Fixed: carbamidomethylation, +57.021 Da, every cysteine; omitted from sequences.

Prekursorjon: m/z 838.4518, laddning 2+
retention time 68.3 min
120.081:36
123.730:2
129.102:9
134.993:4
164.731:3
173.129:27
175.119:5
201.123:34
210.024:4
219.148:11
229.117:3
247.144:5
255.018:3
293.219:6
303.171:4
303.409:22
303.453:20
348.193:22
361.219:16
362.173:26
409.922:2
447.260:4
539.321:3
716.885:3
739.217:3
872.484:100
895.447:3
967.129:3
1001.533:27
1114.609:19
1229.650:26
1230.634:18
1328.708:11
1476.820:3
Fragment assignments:
175.119  y1 +R
361.219  y3 +SV
872.484  y8
1001.533  y9 +E
1114.609  y10 +L
1229.650  y11 +D
1328.708  y12 +V
201.123  b2 +SI
348.193  b3 +F
447.260  b4 +V
173.129  a2
219.148  internal FV-CO
229.117  internal DL
247.144  internal FV
362.173  internal FVD
120.081  immonium F
Proposed sequence: SIFVDLEPSVIDSVR
Est. probability: 99%
Close rivals: nothing close
Precursor error: +3.7 ppm
Matched intensity: 77%
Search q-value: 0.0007
Protein: Tubulin alpha chain (Dvir\GJ12031, B4LHQ8)
Order not shown by the fragments: S1-I2, P8-D12, S13-V14

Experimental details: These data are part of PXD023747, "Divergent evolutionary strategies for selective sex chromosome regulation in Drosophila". The sample derives from Drosophila virilis. Sample details: treatment: FLAG pull-down of MSL2vir-FLAG; extract: anti-FLAG affinity purification, on-bead tryptic digest. The enzyme used for digestion was trypsin. Tandem mass spectra were obtained on Q Exactive HF by means of HCD fragmentation.